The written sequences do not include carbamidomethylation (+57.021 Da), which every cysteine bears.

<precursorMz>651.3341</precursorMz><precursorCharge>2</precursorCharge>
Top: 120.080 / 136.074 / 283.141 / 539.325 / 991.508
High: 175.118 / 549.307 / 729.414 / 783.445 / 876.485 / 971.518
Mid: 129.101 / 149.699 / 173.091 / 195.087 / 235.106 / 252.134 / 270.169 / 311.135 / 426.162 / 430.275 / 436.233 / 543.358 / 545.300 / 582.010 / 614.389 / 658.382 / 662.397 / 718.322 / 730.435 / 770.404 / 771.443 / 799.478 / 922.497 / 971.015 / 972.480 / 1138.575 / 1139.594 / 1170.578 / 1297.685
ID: YFDFDALAALR
Confidence: 90%
Modified residues: none; Chemical formula: C62H88N14O17; Intensity explained: 53%; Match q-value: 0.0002; Order not shown by the fragments: A8-L10
Peak annotations:
120.080	imm(F)
136.074	imm(Y)
175.118	y1
283.141	a2
311.135	b2
426.162	b3
430.275	y4
543.358	y5
614.389	y6
729.414	y7
876.485	y8
991.508	y9
1138.575	y10

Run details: Enzyme used for proteolysis: trypsin. Precursors were fragmented using HCD; instrument: Orbitrap Exploris 480.